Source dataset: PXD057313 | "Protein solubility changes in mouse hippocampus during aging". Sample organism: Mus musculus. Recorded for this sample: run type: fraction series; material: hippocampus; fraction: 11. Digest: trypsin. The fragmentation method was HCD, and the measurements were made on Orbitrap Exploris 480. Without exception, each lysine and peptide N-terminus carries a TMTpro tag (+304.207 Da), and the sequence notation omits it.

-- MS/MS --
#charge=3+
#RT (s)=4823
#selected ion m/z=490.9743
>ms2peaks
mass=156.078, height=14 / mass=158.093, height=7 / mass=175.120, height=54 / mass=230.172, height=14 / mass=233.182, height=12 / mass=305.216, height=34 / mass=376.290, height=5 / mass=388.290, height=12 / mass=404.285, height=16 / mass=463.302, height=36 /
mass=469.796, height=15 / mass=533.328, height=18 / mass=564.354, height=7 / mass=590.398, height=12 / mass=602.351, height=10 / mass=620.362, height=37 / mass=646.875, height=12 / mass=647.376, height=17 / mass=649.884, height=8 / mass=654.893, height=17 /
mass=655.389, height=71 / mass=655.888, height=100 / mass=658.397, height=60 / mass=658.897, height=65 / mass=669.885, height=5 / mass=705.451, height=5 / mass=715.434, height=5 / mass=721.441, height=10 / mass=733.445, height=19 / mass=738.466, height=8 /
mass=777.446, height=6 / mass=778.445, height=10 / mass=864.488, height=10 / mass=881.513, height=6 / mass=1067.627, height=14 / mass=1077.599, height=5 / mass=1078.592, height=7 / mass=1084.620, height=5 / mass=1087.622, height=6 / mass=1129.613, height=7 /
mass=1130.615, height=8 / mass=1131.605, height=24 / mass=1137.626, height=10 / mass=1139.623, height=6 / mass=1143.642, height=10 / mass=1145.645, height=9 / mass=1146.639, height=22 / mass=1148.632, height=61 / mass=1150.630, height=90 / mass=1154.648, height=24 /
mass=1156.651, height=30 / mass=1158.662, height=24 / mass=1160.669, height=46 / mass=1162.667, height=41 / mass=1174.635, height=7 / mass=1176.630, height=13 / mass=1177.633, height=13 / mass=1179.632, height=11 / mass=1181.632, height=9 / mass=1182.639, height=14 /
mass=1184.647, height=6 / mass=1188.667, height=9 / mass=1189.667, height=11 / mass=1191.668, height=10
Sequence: VESIMKR
Posterior probability: 0.99
Modified residues: only the fixed ones | Formula: C52[13C]14H117N13[15N]4O17S | Error: +8.5 ppm | Residues whose order the peaks leave open: none
Matched peaks: y1-NH3 at 158.093, y1 at 175.120, tag ion at 305.216, a1 at 376.290, b1 at 404.285, y5²⁺ at 469.796, b2 at 533.328, y2-NH3 at 590.398, b3-H2O at 602.351, b3 at 620.362, a4 at 705.451, b4-H2O at 715.434, y3-NH3 at 721.441, b4 at 733.445, y3 at 738.466, b5 at 864.488, y6 at 1067.627